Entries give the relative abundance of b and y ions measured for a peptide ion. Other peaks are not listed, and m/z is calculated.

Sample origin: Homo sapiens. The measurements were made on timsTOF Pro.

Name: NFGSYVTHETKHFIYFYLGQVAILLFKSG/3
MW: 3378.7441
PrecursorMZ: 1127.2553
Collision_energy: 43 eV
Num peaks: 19
291.166 28 y3
389.247 74 y7²⁺
664.403 42 y6
774.865 34 b13²⁺
831.407 34 b14²⁺
912.939 53 b15²⁺
986.473 22 b16²⁺
1068.005 70 b17²⁺
1124.547 100 b18²⁺
1132.672 44 y11
1153.057 28 b19²⁺
1217.087 34 b20²⁺
1245.757 29 y12
1358.682 37 b23²⁺
1415.224 50 b24²⁺
1471.766 26 b25²⁺
1487.797 47 y25²⁺
1545.300 18 b26²⁺
1555.888 19 y14

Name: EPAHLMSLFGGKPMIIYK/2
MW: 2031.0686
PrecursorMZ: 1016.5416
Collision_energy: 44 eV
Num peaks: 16
310.176 60 y2
435.199 54 b4
548.283 67 b5
667.385 38 y5
679.323 100 b6
764.438 68 y6
766.355 43 b7
879.439 97 b8
949.554 60 y8
1006.575 38 y9
1026.508 14 b9
1083.529 59 b10
1153.644 62 y10
1268.646 17 b12
1353.760 44 y12
1484.800 36 y13

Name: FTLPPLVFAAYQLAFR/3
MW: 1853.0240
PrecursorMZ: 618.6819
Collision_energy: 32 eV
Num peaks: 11
393.224 75 y3
506.309 55 y4
556.313 12 b5
634.367 37 y5
669.397 32 b6
746.919 100 y13²⁺
797.430 45 y6
868.468 27 y7
939.505 48 y8
1086.573 36 y9
1348.730 14 b12